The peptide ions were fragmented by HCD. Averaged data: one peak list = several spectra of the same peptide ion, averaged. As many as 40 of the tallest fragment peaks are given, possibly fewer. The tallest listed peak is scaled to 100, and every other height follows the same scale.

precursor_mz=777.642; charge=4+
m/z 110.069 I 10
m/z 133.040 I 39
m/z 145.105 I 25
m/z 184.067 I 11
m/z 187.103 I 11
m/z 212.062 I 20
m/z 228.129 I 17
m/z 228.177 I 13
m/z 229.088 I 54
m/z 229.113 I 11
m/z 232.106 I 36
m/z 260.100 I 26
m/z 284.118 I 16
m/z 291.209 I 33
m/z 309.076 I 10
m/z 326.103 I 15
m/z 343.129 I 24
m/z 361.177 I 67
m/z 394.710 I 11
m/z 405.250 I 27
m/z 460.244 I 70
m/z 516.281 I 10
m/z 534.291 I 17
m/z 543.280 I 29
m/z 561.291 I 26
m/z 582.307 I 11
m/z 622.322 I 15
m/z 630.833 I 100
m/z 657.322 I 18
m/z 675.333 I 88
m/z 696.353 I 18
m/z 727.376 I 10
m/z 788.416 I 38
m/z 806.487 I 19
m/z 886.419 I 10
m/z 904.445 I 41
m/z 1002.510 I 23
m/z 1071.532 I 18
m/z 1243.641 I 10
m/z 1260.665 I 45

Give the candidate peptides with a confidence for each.
* [+144.1021]-TDVTNLDVC[+57.0215]VLNNNMPNNEK[+144.1021]ENK[+144.1021] - 99%

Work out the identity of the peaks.
630.833,y8++
675.333,b5+
460.244,b3+
361.177,b2+
229.088,int. NN
1260.665,y8+
133.040,imm(C(cam))
788.416,b6+
232.106,int. VC[+57.0215]-CO
291.209,y1+
543.280,b4-H2O+
405.250,y2+
561.291,b4+
260.100,int. VC[+57.0215]
145.105,intact tag
343.129,int. NNN
1002.510,b8+
806.487,y4+
696.353,y9++
657.322,b5-H2O+
534.291,y3+
228.129,int. NL
622.322,y8-NH3++
229.113,int. LD
582.307,y7++
886.419,b7-NH3+
516.281,y3-H2O+
727.376,int. PNNEK[+144.1021]

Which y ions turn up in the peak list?
y1, y2, y3, y4, y7, y8 and y9.

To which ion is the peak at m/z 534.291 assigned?
Ion: y3+. m/z: 534.291. Corresponds to the last 3 residues (ENK), charge 1+.

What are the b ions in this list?
b2, b3, b4, b5, b6 and b8.